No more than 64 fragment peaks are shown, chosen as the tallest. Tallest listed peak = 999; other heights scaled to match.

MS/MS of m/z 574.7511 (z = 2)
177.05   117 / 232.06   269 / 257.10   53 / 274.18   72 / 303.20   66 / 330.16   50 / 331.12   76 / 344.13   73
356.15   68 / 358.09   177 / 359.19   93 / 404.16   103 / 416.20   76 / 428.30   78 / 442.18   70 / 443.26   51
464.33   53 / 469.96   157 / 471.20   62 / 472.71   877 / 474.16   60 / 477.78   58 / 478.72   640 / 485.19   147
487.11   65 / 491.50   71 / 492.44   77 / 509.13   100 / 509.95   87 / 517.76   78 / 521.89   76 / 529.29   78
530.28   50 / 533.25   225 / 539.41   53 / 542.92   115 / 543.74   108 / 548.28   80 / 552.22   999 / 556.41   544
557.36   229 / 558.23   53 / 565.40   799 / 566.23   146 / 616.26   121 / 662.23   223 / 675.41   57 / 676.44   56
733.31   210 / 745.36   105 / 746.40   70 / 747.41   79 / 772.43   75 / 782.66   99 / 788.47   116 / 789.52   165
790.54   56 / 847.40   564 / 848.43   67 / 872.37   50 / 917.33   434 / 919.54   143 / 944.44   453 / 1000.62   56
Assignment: (+57.02)-FPNAEEGDGR (high)
Mods: carbamidomethylation on the N-terminus; Elemental formula: C47H69N15O19; Explained intensity: 45%; From protein: Trehalose-6-phosphate hydrolase (treA, P39795); Taxon: Bacillus subtilis; Precursor neutral mass: 1147.488 Da
Ions assigned: a1+ 177.05 | y2+ 232.06 | a2+ 274.18 | y3-NH3+ 330.16 | y4+ 404.16 | b3+ 416.20 | y9++ 472.71 | b4+ 487.11 | y5+ 533.25 | precursor-H2O++ 565.40 | b5+ 616.26 | y6+ 662.23 | y7+ 733.31 | b6+ 745.36 | y8+ 847.40 | y8+ iso1 848.43 | b8+ 917.33 | y9+ 944.44

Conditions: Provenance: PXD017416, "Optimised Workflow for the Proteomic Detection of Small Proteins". The material is from Bacillus subtilis subsp. subtilis str. 168. Experimental condition: strain: 168 trp+; material: cells; extract: trypsin digest; method: LTQ Orbitrap Elite, CID. The digesting enzyme was trypsin. These are CID spectra. Fragments were measured at unit resolution, so match them within 0.5 m/z.